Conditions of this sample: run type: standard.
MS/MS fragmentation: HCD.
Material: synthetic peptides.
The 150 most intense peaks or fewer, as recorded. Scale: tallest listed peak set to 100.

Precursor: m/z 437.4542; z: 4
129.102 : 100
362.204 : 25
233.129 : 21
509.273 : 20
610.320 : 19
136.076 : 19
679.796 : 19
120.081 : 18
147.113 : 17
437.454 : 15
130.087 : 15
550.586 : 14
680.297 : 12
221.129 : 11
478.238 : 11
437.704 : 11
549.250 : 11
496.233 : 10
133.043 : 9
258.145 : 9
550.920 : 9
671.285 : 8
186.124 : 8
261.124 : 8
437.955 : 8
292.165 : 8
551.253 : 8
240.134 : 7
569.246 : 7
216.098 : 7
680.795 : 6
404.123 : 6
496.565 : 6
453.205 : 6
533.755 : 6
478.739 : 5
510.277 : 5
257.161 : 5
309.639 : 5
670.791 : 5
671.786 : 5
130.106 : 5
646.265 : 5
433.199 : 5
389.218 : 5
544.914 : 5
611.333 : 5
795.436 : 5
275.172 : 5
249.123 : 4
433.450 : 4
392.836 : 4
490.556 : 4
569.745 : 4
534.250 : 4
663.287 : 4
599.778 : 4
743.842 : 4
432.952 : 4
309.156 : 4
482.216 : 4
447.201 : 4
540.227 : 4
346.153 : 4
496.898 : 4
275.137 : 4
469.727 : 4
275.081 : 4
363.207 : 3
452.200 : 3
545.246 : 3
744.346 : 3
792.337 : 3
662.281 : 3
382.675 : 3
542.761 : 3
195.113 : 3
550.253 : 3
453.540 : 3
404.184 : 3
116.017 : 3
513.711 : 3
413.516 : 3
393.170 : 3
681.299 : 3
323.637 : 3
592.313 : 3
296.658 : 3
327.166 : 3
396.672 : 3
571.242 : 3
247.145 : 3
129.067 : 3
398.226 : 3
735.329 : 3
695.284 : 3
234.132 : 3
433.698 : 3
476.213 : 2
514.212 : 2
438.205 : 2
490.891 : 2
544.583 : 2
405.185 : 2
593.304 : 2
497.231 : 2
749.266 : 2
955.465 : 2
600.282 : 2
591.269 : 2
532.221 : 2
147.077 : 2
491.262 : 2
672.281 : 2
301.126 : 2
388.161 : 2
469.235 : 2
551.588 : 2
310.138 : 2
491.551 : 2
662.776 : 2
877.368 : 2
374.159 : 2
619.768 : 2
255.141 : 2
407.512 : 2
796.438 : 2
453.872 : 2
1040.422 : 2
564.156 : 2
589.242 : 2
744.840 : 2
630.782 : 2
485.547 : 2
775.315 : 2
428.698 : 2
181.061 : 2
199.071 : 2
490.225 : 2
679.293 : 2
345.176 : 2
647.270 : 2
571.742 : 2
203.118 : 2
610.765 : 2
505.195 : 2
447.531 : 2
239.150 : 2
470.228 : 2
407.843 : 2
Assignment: PYKC(cam)NEC(cam)GKTFSQK, probability 0.99
Modifications: carbamidomethylation on C4 and carbamidomethylation on C7; Calculated mass: 1745.7865 Da; Mass error: +0.7 ppm; Share of listed intensity explained: 81%; Precursor neutral mass: 1745.788 Da; Residues the ladder does not order: none
Matched peaks: 129.102 -> y1-H2O, 362.204 -> y3, 233.129 -> a2, 509.273 -> y4, 610.320 -> y5, 136.076 -> imm. Y, 679.796 -> y11(2+), 120.081 -> imm. F, 147.113 -> y1, 437.454 -> precursor(4+), 130.087 -> y1-NH3, 550.586 -> y13(3+), 680.297 -> y11(2+) isotope, 221.129 -> int(TF-CO), 478.238 -> y8(2+), 437.704 -> precursor(4+) isotope, 549.250 -> b4, 496.233 -> y12(3+), 133.043 -> imm. C(cam), 258.145 -> y2-NH3, 550.920 -> y13(3+) isotope, 671.285 -> y11-NH3(2+), 186.124 -> int(GK), 261.124 -> b2, 437.955 -> precursor(4+) 2nd isotope, 292.165 -> int(YK), 551.253 -> y13(3+) 2nd isotope, 569.246 -> b9(2+), 216.098 -> int(SQ), 680.795 -> y11(2+) 2nd isotope, 404.123 -> int(C(cam)NE), 496.565 -> y12(3+) isotope, 533.755 -> y9-H2O(2+), 478.739 -> y8(2+) isotope, 510.277 -> y4 isotope, 257.161 -> y2-H2O, 670.791 -> y11-H2O(2+), 671.786 -> y11-NH3(2+) isotope, 130.106 -> y1-H2O isotope, 646.265 -> b5-NH3, 433.199 -> precursor-NH3(4+), 389.218 -> b3, 795.436 -> y7, 275.172 -> y2, 249.123 -> int(TF), 433.450 -> precursor-NH3(4+) isotope, 569.745 -> b9(2+) isotope, 663.287 -> b5, 599.778 -> y10(2+), 743.842 -> y12(2+), 432.952 -> precursor-H2O(4+), 447.201 -> int(C(cam)GKT), 346.153 -> int(C(cam)GK), 496.898 -> y12(3+) 2nd isotope, 469.727 -> y8-NH3(2+), 275.081 -> int(C(cam)N), 363.207 -> y3 isotope, 452.200 -> int(YKC(cam)), 744.346 -> y12(2+) isotope, 792.337 -> b6, 542.761 -> y9(2+), 195.113 -> b3(2+), 550.253 -> b4 isotope, 413.516 -> b10(3+), 681.299 -> y11(2+) 3rd isotope, 323.637 -> b5-NH3(2+), 592.313 -> y5-H2O, 296.658 -> y5-H2O(2+), 396.672 -> b6(2+), 398.226 -> y7(2+), 735.329 -> y12-NH3(2+), 234.132 -> a2 isotope, 433.698 -> precursor-NH3(4+) 2nd isotope, 438.205 -> precursor(4+) 3rd isotope, 497.231 -> y12(3+) 3rd isotope, 955.465 -> y8, 600.282 -> y10(2+) isotope, 591.269 -> y10-NH3(2+), 532.221 -> b4-NH3, 491.262 -> y4-H2O, 388.161 -> b6-NH3(2+), 469.235 -> y8-H2O(2+), 551.588 -> y13(3+) 3rd isotope, 491.551 -> b12(3+), 619.768 -> b10(2+), 255.141 -> y4(2+), 796.438 -> y7 isotope, 564.156 -> int(C(cam)NEC(cam)), 775.315 -> b6-NH3, 345.176 -> y3-NH3, 647.270 -> b5-NH3 isotope, 610.765 -> b10-H2O(2+), 505.195 -> b8(2+), 470.228 -> y8-NH3(2+) isotope